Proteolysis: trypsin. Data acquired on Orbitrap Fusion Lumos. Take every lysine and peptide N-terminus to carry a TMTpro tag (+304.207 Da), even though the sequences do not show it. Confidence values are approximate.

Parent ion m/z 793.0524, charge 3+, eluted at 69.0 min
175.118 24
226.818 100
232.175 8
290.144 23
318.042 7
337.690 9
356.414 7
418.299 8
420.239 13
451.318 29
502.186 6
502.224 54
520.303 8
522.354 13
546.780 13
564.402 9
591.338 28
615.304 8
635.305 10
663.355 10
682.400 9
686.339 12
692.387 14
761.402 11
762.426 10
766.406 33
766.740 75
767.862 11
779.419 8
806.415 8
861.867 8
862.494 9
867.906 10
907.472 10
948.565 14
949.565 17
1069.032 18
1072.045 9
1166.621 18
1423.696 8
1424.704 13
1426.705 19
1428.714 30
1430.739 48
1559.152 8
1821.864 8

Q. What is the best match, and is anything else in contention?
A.
1) SAGATSQQGASFFM(+15.99)AIPDDR (firm)

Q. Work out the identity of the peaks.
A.
175.12: y1
290.14: y2
502.22: y4
520.30: b3
591.34: b4
615.30: y5
686.34: y6
692.39: b5
761.40: b6-H2O
779.42: b6
907.47: b7

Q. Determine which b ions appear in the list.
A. b3, b4, b5, b6 and b7.

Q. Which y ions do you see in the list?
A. y1, y2, y4, y5 and y6.

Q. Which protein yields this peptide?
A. General secretion pathway protein D (gspD, Q6MMM9), residues 310 to 329.